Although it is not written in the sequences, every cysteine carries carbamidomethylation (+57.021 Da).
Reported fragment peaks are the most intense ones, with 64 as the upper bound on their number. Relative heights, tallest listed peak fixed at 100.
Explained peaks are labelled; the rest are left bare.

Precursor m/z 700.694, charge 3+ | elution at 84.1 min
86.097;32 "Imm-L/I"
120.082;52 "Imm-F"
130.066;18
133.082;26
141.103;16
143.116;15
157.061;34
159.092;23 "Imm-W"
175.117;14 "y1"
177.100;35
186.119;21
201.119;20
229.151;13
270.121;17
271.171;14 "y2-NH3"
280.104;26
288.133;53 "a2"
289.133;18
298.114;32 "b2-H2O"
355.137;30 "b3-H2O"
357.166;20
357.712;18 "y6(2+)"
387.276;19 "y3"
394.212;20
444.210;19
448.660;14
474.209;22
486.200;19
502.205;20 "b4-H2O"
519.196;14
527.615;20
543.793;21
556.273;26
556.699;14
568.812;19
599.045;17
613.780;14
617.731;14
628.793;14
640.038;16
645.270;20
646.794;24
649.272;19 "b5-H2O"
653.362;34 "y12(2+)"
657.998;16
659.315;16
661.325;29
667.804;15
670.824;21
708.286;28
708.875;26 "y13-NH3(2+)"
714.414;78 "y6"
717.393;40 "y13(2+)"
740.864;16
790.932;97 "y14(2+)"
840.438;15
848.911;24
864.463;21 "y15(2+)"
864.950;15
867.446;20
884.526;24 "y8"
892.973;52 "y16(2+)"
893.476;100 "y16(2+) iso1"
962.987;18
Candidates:
1. EWGFFQAVNHGIPTEVIR (99%)
Modified residues: none | Calculated mass: 2099.0589 Da | Bonds covered: 9 of 17 | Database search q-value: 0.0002 | Observed mass: 2099.060 Da | Order not shown by the fragments: E1-W2, A7-H10, G11-I12, P13-E15, V16-I17

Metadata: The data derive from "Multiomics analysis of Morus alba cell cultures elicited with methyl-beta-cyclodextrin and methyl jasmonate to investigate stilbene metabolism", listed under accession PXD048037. The sample was obtained from Morus alba. The protease here was trypsin. These are CID spectra acquired on 6550 iFunnel Q-TOF LC/MS.